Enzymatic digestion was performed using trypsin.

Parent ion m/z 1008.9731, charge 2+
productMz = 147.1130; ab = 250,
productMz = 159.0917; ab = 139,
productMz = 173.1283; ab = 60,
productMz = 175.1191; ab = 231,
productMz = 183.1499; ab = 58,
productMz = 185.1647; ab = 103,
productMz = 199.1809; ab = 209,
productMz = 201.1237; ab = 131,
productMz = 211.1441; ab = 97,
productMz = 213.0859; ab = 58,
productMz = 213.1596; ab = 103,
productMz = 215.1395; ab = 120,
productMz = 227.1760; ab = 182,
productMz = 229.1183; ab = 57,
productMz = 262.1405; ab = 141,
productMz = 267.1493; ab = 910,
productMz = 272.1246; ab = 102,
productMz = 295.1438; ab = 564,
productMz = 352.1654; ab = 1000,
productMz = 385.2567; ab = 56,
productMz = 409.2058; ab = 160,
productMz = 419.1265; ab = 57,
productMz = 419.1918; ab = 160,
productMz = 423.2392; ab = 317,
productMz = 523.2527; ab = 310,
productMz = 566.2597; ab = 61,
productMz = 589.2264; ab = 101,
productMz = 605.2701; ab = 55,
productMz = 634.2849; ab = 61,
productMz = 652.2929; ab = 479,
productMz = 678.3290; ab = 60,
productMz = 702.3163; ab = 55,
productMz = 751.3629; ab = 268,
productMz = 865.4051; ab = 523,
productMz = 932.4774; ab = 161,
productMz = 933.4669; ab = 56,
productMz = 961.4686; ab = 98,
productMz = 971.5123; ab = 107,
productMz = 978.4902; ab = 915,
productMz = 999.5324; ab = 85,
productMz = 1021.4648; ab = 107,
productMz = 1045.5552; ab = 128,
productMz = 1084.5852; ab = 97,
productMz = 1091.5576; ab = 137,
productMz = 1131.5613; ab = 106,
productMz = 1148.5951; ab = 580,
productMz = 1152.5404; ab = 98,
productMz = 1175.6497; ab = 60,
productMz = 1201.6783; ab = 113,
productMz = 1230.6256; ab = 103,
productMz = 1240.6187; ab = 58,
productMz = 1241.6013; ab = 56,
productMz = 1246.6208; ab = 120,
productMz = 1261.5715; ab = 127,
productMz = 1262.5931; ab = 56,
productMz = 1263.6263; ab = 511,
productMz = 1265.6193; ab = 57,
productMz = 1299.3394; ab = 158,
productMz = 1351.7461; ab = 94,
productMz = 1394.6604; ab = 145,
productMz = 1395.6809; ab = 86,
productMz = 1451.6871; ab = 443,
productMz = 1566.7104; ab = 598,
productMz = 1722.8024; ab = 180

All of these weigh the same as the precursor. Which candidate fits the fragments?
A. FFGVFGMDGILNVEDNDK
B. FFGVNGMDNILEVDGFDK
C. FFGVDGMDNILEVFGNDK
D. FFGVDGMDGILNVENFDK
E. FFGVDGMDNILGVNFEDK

D

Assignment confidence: very strong, 99%
Peak annotations:
352.1654 b3
978.4902 y8
267.1493 a2
1566.7104 y14
1148.5951 y10
295.1438 b2
865.4051 y7
1263.6263 y11
652.2929 y5
1451.6871 y13
523.2527 y4
751.3629 y6
147.1130 y1
199.1809 int IL-CO
227.1760 int IL
1722.8024 y16
409.2058 y3
419.1918 int FGVD
1394.6604 y12
262.1405 y2
201.1237 int VE-CO
1131.5613 y10-NH3
272.1246 int GVD
1152.5404 b11
961.4686 y8-NH3
566.2597 b5
634.2849 y5-H2O
419.1265 int DGMD
229.1183 int VE
605.2701 b6-H2O